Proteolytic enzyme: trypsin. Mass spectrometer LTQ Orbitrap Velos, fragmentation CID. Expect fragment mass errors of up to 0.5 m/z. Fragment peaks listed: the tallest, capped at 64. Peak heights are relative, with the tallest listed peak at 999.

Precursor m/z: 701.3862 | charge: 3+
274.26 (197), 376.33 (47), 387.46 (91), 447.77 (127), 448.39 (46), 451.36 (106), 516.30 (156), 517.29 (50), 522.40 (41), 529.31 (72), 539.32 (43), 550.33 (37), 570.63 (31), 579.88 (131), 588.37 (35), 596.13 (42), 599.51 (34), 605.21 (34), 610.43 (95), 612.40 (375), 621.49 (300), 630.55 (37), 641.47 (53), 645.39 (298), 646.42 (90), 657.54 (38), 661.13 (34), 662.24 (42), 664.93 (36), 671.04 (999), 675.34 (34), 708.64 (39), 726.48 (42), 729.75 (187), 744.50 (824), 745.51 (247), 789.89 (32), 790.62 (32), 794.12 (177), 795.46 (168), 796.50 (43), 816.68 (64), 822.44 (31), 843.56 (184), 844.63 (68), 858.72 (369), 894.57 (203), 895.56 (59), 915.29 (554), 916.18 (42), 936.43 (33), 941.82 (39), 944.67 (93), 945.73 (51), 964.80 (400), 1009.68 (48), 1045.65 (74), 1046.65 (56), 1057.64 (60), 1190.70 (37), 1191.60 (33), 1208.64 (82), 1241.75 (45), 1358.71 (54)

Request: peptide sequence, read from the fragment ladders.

Taking the precursor at m/z 701.3862 with its charge of 3+, we get a neutral mass of 2101.137 Da.

y ladder (C-terminus first), start = water + proton (19.018):
y2 274.26: +255.24 = possibly R + V (order not shown)
y3 387.46: +113.20 = L/I
y4 516.30: +128.84 = E
y5 645.39: +129.09 = E
y6 744.50: +99.11 = V
y7 843.56: +99.06 = V
y8 944.67: +101.11 = T
y9 1045.65: +100.98 = T
y10 1208.64: +162.99 = Y
Last y -> MH+ (whole peptide): 893.50 = a gap (residues unknown)

The b ions, taken from the N-terminus, build up from a proton (1.007):
b1 376.33: +375.32 = A with the terminal +304.21
b2 539.32: +162.99 = Y
b3 610.43: +71.11 = A
b5 795.46: +185.03 = possibly A + N, or G + Q (order not shown)
b6 894.57: +99.11 = V
b7 1057.64: +163.07 = Y
b(n) 1358.71: +301.07 = possibly D + W (order not shown)

Sequence with mass gaps: [+304.2054]-AYA[gap 185.03]VYTTVVEEL[gap 255.24]. I and L are not distinguished.

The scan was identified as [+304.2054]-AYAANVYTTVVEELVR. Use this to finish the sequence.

185.03 Da is AN, whose residues add up to 185.080.
255.24 Da is VR, whose residues add up to 255.170.
Total: 2101.136 Da calculated, 2101.137 Da from the precursor.

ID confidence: 99%
Peak identities:
274.26 → y2
376.33 → b1
387.46 → y3
447.77 → b6 2+
516.30 → y4
517.29 → y4 M+1
539.32 → b2
579.88 → b8 2+
610.43 → b3
621.49 → b9-H2O 2+
630.55 → b9 2+
645.39 → y5
646.42 → y5 M+1
671.04 → b10-H2O 2+
726.48 → y6-H2O
729.75 → b11 2+
744.50 → y6
745.51 → y6 M+1
794.12 → b12 2+
795.46 → b5
796.50 → b5 M+1
843.56 → y7
844.63 → y7 M+1
858.72 → b13 2+
894.57 → b6
895.56 → b6 M+1
915.29 → b14 2+
944.67 → y8
945.73 → y8 M+1
964.80 → b15 2+
1045.65 → y9
1046.65 → y9 M+1
1057.64 → b7
1190.70 → y10-H2O
1191.60 → y10-H2O M+1
1208.64 → y10
1241.75 → b9-H2O
1358.71 → b10